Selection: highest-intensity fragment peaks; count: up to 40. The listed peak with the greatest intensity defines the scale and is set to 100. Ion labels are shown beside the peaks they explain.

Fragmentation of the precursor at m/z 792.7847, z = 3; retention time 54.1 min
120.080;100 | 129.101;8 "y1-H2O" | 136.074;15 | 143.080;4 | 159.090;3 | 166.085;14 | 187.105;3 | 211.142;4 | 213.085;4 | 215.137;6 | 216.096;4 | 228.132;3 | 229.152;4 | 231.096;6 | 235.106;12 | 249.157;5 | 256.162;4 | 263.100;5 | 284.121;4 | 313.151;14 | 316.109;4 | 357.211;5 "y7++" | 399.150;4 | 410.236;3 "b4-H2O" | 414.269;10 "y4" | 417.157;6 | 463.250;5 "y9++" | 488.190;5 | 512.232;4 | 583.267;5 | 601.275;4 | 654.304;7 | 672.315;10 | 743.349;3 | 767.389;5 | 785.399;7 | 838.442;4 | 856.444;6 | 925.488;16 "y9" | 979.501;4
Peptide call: EKGLTDVLVIGGGVIPDADIPGLK - tentative, 60%
Measured neutral mass: 2375.332 Da

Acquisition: Recorded for this sample: organism: human gut metagenome; material: feces (ex vivo cultured gut microbiota). Cleavage enzyme: trypsin. Mass spectrometer Orbitrap Exploris 480, fragmentation HCD.